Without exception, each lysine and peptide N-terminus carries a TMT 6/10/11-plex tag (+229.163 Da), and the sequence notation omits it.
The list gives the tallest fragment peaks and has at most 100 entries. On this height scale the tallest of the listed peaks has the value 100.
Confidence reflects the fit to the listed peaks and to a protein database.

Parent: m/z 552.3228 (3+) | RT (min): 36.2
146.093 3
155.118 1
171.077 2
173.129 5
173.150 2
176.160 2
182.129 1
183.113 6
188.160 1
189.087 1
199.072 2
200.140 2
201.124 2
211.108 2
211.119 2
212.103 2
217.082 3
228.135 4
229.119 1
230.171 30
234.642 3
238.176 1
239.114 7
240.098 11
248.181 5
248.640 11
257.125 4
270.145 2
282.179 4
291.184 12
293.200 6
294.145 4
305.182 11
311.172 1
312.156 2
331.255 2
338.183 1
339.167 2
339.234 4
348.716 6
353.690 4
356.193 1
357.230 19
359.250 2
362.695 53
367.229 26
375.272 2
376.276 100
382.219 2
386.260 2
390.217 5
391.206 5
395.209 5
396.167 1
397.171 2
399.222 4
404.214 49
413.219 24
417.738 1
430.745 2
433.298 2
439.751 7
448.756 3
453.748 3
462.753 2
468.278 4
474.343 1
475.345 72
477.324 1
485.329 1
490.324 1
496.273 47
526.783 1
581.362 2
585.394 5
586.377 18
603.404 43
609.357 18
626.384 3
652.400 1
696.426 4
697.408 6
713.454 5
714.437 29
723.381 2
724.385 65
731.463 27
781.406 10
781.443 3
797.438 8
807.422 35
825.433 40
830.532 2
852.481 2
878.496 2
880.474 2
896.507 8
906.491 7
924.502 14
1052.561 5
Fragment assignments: 376.276 [y1 +K]; 475.345 [y2 +V]; 238.176 [y2++]; 603.404 [y3 +Q]; 731.463 [y4 +Q]; 830.532 [y5 +V]; 367.229 [b1 +H]; 496.273 [b2 +E]; 248.640 [b2++]; 609.357 [b3 +L]; 305.182 [b3++]; 724.385 [b4 +D]; 362.695 [b4++]; 825.433 [b5 +T]; 413.219 [b5++]; 924.502 [b6 +V]; 462.753 [b6++]; 1052.561 [b7 +Q]; 526.783 [b7++]; 359.250 [y1-NH3]; 585.394 [y3-H2O]; 586.377 [y3-NH3]; 713.454 [y4-H2O]; 714.437 [y4-NH3]; 353.690 [b4-H2O++]; 807.422 [b5-H2O]; 404.214 [b5-H2O++]; 906.491 [b6-H2O]; 453.748 [b6-H2O++]; 339.234 [a1]; 468.278 [a2]; 581.362 [a3]; 797.438 [a5]; 896.507 [a6]; 173.129 [internal TV-CO]; 183.113 [internal TV-H2O]; 189.087 [internal DT-CO]; 199.072 [internal DT-H2O]; 200.140 [internal VQ-CO]; 201.124 [internal TV]; 217.082 [internal DT]; 228.135 [internal VQ]; 229.119 [internal LD]; 257.125 [internal QQ]; 356.193 [internal VQQ]; 230.171 [intact tag]
Shortlist:
- HELDTVQQVK [secure]
Formula: C67[13C]8H125N17[15N]2O22
Calculated monoisotopic mass: 1653.9456 Da
Matched intensity: 81%
Backbone bonds with an ion: 9 of 9
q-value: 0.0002
Neutral mass: 1653.947 Da
Stretches of unproven order: none

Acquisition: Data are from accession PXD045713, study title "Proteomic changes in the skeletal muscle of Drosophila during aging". This one is from Drosophila melanogaster. Sample conditions: run type: fraction series; strain: w1118; material: thorax (skeletal muscle), male; mixed conditions: age 1 week and 8 weeks; fraction: 8. Cleaved with trypsin. The fragmentation method was HCD, and the measurements were made on Orbitrap Fusion.